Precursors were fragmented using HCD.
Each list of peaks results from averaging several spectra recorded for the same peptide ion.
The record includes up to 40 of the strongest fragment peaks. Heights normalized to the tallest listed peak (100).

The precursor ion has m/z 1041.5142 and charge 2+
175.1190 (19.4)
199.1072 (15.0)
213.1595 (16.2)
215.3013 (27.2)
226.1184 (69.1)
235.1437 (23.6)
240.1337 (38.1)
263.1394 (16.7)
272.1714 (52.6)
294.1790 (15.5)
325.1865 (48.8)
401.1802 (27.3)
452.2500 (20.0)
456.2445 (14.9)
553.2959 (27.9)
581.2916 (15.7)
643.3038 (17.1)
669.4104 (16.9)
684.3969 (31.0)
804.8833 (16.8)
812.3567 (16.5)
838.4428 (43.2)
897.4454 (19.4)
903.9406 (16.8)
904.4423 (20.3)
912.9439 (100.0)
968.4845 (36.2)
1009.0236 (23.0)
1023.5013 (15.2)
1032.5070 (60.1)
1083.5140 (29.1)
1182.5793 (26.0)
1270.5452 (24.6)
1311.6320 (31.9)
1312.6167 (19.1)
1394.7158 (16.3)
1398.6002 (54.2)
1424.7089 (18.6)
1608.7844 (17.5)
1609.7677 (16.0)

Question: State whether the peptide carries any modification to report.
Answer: Modified: yes (oxidation on W5).

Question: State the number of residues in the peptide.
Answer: Residues: 18.

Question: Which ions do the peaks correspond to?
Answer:
199.1072: int. PT
240.1337: b2-18
294.1790: y2
401.1802: int. PTW(ox)
452.2500: y4
456.2445: b4
581.2916: y5
643.3038: int. PTW(ox)LE
804.8833: y14-18(2+)
897.4454: y8
903.9406: y16-18(2+)
904.4423: y16-18(2+) M+1
912.9439: y16(2+)
968.4845: y9
1032.5070: precursor-18(2+)
1083.5140: y10
1182.5793: y11
1311.6320: y12
1312.6167: y12 M+1
1424.7089: y13
1609.7677: y14-17

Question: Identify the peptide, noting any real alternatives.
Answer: EKPTW(ox)LEVDAGKMEGTFK
ID confidence: strong

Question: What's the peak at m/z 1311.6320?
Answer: At m/z 1311.6320 the ion is y12, which denotes the last 12 residues (EVDAGKMEGTFK), charge 1+.